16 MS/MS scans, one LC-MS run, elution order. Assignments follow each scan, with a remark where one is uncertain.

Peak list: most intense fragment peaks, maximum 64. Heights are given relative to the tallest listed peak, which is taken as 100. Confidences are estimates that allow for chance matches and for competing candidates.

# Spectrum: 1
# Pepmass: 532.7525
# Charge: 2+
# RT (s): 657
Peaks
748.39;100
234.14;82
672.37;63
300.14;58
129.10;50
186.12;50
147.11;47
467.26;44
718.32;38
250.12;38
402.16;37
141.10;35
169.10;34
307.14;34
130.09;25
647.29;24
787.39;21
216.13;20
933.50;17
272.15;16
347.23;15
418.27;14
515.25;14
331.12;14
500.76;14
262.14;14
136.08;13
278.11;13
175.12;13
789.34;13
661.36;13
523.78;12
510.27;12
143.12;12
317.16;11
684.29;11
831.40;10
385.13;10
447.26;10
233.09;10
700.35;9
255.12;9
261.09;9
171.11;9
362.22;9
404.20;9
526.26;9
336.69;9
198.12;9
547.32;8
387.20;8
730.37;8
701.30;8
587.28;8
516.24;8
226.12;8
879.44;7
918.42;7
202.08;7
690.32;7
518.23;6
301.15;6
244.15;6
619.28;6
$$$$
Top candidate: no peptide assigned

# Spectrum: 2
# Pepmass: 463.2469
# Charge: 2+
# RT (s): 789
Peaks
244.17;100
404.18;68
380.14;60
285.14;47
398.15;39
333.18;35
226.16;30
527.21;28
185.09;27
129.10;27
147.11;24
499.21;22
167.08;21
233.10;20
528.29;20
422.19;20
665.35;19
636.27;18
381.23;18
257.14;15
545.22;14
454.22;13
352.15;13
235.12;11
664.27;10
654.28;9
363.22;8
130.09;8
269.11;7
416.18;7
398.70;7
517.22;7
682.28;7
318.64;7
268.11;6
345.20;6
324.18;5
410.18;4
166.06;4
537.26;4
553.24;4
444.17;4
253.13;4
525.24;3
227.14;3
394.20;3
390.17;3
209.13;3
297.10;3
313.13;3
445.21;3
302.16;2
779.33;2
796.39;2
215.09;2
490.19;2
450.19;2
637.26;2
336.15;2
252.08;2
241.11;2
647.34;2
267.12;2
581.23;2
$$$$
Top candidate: no confident match
Seems to contain ions of: EMHFHPK (2+, m/z 463.22): y1 147.11, y2 244.17, y3 381.23, b3 398.15, y4 528.29, b4 545.22, y5 665.35, b5 682.28, b6 779.33, y6 796.39

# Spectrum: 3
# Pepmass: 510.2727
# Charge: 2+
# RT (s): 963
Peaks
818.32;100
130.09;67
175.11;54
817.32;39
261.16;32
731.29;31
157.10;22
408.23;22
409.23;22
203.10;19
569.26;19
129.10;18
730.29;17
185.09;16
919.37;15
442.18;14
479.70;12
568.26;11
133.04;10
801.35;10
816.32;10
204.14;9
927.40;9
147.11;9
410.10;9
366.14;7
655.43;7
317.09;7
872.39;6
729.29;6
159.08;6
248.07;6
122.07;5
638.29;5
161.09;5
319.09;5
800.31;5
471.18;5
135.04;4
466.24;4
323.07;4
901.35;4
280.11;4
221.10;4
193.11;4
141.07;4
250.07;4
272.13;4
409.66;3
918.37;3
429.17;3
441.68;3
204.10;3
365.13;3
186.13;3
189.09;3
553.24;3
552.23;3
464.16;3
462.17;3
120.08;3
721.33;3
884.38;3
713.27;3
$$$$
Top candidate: no confident match

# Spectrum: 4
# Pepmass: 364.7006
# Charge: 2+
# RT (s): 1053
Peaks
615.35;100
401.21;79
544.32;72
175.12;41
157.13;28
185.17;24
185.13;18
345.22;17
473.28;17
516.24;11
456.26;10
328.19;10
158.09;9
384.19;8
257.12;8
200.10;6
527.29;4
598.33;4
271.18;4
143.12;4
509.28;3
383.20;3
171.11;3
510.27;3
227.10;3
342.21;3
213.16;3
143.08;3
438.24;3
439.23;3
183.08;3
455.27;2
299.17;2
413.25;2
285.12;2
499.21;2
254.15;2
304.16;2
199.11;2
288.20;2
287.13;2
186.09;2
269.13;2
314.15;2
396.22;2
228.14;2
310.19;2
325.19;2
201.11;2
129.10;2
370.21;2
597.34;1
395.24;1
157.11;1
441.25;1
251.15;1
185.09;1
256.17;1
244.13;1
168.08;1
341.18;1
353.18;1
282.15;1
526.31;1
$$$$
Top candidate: unknown

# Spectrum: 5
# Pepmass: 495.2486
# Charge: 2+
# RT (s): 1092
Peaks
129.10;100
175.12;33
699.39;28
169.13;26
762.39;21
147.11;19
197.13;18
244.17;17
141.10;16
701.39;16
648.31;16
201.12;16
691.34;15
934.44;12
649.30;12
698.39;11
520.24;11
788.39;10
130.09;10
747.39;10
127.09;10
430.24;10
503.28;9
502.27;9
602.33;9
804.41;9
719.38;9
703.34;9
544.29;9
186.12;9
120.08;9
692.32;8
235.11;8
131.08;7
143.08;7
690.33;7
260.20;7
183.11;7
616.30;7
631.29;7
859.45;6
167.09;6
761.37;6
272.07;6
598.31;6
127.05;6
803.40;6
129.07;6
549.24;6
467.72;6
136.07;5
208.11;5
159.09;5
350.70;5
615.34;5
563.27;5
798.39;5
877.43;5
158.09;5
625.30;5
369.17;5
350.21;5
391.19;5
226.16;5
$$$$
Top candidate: EVLQESER
Confidence: 85%
Mods: none
Calculated monoisotopic mass: 988.4825 Da
Explained intensity: 13%
Backbone bonds with an ion: 5 of 7
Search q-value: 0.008
Assigned peaks:
  175.12 y1
  391.19 y3
  520.24 y4
  648.31 y5
  761.37 y6
  158.09 y1-NH3
  201.12 a2

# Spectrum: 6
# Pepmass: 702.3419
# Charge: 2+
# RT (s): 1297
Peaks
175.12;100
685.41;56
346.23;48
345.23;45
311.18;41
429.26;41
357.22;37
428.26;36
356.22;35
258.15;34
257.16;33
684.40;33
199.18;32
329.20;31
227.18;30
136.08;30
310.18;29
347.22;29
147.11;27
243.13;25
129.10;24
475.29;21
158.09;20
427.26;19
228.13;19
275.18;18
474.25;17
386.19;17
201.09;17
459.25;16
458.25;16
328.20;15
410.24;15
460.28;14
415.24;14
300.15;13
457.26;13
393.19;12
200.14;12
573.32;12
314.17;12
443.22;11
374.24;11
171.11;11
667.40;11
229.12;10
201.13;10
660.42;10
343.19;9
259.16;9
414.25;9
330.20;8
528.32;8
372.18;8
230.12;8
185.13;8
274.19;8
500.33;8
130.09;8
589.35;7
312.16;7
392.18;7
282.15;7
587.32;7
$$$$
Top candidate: none found

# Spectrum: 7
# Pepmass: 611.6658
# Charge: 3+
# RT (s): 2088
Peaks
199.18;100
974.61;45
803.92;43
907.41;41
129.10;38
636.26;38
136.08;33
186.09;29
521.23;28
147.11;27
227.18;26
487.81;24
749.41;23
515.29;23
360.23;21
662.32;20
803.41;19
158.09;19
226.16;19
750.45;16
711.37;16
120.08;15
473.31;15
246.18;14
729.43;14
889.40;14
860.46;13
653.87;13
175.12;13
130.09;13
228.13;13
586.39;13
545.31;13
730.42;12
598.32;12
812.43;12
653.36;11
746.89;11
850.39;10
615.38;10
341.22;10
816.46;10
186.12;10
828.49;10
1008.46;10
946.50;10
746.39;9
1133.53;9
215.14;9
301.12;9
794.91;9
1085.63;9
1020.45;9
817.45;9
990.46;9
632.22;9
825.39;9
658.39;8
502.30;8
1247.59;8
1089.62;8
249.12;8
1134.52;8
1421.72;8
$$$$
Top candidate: no peptide assigned
Seems to contain ions of: IINADSEDPKYIINVK (3+, m/z 611.33): y1 147.11, b2 227.18, y2 246.18, b3 341.22, y3 360.23, y4 473.31, y5 586.39, y8 974.61

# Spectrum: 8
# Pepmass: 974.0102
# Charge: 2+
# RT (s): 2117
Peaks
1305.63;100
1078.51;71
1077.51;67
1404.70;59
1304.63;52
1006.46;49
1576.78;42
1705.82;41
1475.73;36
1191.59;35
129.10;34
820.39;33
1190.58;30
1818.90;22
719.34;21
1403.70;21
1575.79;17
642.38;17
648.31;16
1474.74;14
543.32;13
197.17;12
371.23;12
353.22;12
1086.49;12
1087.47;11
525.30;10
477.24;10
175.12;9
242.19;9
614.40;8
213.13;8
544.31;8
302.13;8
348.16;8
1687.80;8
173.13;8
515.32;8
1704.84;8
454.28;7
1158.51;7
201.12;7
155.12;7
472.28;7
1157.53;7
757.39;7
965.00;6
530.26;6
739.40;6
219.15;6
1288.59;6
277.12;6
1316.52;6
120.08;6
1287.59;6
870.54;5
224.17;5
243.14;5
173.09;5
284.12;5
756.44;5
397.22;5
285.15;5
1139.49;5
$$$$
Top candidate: no peptide assigned

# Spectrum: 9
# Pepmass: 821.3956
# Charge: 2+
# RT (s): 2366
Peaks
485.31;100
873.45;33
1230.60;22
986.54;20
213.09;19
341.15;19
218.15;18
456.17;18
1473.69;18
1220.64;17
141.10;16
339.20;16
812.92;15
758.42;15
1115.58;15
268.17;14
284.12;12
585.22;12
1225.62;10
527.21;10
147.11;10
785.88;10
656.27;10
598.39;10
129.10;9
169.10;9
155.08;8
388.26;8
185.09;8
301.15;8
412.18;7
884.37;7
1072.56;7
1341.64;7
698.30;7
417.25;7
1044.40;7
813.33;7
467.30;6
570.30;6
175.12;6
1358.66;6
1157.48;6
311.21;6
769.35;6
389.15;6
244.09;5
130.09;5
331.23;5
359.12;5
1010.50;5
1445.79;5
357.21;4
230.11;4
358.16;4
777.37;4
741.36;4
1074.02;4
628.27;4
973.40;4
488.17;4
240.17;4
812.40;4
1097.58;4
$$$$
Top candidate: no reliable match

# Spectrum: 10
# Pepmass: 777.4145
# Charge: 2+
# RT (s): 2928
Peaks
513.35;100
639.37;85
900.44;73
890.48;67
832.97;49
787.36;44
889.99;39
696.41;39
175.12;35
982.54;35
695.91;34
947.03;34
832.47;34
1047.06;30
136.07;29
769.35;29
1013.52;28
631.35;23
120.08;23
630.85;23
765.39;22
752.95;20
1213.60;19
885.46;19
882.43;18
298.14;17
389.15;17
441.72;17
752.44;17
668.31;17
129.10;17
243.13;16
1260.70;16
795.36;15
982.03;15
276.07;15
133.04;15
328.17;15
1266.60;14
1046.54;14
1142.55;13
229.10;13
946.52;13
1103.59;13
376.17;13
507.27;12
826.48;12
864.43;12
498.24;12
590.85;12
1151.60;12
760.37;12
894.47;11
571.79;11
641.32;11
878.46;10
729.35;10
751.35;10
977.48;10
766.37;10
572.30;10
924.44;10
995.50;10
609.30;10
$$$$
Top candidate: no reliable match

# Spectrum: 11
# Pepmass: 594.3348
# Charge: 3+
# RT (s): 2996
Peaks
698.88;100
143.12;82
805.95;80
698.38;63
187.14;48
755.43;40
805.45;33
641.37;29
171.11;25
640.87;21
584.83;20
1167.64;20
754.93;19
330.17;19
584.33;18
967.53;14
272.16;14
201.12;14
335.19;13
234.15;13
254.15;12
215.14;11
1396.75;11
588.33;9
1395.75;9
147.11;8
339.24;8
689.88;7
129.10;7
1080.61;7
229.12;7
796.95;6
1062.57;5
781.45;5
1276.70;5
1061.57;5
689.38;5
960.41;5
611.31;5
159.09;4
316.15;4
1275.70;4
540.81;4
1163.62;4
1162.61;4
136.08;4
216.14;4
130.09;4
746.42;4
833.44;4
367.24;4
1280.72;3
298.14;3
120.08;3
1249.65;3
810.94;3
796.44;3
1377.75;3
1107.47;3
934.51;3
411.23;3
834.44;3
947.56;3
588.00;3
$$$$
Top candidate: not identified

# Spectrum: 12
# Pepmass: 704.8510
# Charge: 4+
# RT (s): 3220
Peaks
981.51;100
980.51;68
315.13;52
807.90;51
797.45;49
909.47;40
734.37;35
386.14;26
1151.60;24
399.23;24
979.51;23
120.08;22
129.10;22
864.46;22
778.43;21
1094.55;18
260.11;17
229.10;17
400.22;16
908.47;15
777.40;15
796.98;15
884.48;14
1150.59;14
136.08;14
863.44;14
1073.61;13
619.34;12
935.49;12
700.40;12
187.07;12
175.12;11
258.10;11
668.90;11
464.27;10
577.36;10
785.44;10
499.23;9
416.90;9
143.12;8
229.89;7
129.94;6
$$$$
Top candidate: no reliable match

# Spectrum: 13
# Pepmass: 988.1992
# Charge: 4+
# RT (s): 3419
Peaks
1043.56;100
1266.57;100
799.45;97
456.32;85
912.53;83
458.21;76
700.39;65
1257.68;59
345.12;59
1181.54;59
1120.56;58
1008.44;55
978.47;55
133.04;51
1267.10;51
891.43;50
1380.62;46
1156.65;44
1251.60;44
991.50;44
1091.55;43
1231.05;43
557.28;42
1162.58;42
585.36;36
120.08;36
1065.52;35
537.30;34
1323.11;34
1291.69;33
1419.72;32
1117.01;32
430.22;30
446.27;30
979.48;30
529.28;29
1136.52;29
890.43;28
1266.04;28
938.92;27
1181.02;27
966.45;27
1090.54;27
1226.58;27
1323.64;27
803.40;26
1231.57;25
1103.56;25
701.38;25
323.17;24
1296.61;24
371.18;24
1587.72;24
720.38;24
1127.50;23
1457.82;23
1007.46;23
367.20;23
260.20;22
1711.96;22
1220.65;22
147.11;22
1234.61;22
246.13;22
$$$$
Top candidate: none found
Seems to contain ions of: ALVGTFMSALEMPGVSLTLMLVDEPVLK (3+, m/z 987.86): y1 147.11, y2 260.20, y4 456.32, y5 585.36, y6 700.39, b7 720.38, y7 799.45

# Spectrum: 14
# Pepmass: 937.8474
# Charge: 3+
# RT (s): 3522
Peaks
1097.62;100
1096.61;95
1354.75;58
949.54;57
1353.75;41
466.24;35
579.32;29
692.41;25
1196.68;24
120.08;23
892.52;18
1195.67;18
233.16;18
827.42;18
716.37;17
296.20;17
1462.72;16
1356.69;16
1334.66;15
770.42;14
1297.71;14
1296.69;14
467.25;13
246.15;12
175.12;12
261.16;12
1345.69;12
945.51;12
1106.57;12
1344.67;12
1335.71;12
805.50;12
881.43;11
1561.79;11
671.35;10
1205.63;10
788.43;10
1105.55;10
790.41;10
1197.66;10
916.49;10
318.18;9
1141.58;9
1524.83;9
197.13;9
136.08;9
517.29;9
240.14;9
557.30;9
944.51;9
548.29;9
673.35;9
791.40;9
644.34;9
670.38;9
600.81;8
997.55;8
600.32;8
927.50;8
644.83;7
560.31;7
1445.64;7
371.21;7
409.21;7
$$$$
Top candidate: no reliable match

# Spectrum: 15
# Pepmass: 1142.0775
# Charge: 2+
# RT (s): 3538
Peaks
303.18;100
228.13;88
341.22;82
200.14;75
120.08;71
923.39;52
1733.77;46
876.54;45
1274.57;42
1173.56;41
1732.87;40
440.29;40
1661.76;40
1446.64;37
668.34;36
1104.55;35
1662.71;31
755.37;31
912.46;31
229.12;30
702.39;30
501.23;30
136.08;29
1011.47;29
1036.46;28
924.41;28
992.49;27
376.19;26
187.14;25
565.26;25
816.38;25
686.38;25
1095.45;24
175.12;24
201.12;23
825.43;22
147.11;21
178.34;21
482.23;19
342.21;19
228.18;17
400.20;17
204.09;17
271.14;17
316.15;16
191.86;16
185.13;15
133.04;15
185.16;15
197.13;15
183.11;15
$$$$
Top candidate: unknown

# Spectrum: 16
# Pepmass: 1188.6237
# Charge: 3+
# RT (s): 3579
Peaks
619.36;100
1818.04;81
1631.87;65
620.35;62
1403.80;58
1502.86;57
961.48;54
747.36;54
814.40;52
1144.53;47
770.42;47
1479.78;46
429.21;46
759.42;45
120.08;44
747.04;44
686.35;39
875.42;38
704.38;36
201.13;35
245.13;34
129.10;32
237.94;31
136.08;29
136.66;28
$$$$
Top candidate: no peptide assigned

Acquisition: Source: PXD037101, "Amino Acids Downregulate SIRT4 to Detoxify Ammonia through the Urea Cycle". Sample source (organism): Mus musculus. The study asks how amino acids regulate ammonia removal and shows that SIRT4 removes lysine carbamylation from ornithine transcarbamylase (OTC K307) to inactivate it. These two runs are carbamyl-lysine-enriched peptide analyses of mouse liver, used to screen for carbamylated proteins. Experimental condition: material: liver; extract: carbamyl-lysine peptide immunoenrichment. The digest was prepared with trypsin. Instrument: Orbitrap Fusion Lumos (fragmentation by HCD).